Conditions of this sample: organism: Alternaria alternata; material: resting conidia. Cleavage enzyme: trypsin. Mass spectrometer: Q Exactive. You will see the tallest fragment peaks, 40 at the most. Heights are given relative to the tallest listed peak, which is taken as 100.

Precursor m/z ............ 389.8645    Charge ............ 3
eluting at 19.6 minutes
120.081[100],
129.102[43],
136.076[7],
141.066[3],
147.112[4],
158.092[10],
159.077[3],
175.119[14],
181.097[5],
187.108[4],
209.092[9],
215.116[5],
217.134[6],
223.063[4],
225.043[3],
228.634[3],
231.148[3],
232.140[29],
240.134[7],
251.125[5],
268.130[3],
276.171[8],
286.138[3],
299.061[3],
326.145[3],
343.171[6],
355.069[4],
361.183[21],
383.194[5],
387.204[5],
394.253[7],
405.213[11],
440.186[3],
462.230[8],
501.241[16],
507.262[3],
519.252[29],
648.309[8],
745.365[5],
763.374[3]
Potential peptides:
- FKEPFGTEGR 99%
Modifications: none; Formula: C53H78N14O16; Theoretical neutral mass: 1166.5720 Da; Precursor error: -0.3 ppm; Explained intensity: 70%; Cleavages seen: 7 of 9; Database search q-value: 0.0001; Termini: one end was not made by the enzyme
Interpreted peaks: imm F 120.081 | internal GT-H2O 141.066 | y1-NH3 158.092 | internal GT 159.077 | y1 175.119 | y3(2+) 181.097 | y2-NH3 215.116 | y2 232.140 | y5-H2O(2+) 251.125 | b2 276.171 | y3-H2O 343.171 | y3 361.183 | b3-H2O 387.204 | b3 405.213 | y4 462.230 | y5-H2O 501.241 | y5 519.252 | y6-H2O 648.309 | y7-H2O 745.365 | y7 763.374